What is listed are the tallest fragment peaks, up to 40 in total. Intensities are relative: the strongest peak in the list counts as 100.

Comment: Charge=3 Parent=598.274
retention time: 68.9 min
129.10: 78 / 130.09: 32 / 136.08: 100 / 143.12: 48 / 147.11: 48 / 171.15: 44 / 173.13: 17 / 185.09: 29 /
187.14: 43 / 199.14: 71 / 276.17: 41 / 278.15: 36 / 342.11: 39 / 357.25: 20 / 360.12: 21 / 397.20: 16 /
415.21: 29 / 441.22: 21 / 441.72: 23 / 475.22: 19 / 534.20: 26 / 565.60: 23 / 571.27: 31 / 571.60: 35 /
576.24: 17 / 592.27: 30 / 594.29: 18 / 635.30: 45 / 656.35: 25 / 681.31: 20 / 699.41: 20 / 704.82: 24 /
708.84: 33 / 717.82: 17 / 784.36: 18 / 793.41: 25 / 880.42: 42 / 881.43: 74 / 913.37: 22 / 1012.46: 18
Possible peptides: {"QTM[+15.9949]FAEFEHQIHMK": "99%"}
Chemical formula: C79H117N21O23S2
Intensity explained: 31%
Cleavages seen: 7 of 13
Protein match: Oligopeptidase F (BATR1942_03410, A0ABM5LV82)
Measured neutral mass: 1791.800 Da
Annotated peaks: 129.10 -> y1-18, 130.09 -> y1-17, 147.11 -> y1, 278.15 -> y2, 360.12 -> b3-17, 397.20 -> y6^2+, 415.21 -> y3, 592.27 -> parent-18^3+, 635.30 -> y10^2+, 656.35 -> y5, 708.84 -> y11^2+, 793.41 -> y6

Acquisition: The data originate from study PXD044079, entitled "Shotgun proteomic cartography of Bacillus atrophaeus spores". organism=Bacillus atrophaeus ATCC 9372. Recorded for this sample: strain: ATCC 9372; material: spores; extract: SDS-PAGE single band, trypsin digest. The digesting enzyme was trypsin. Recorded on Q Exactive HF.